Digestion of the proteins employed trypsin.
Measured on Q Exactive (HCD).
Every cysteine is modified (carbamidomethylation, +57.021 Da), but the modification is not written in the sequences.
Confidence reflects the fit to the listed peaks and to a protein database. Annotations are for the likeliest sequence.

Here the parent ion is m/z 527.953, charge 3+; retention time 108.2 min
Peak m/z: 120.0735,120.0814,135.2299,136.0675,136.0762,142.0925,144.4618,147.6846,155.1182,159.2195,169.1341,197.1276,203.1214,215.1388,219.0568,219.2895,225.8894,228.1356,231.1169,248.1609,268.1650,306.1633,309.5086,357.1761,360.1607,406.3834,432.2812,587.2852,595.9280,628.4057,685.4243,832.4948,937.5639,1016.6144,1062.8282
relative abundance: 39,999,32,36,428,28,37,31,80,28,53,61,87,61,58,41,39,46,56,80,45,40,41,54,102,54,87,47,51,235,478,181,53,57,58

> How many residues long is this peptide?
Residues: 14.

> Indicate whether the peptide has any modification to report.
No reportable modification.

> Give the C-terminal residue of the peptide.
Lysine (K)

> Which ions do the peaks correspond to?
248.1609 y2, 432.2812 y4, 628.4057 y6, 685.4243 y7, 832.4948 y8, 231.1169 b2, 360.1607 b3, 587.2852 b5, 203.1214 a2, 169.1341 int. PV-CO, 197.1276 int. PV, 215.1388 int. LT, 228.1356 int. IN, 268.1650 int. PVA, 357.1761 int. EIN, 120.0814 immonium F, 136.0762 immonium Y

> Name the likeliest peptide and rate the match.
  VMEINYFGPVALTK [high]

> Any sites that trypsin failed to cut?
It has none.

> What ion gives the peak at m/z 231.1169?
The peak at m/z 231.1169 comes from b2, that is, the first 2 residues (VM), charge 1+.

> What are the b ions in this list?
b2, b3 and b5.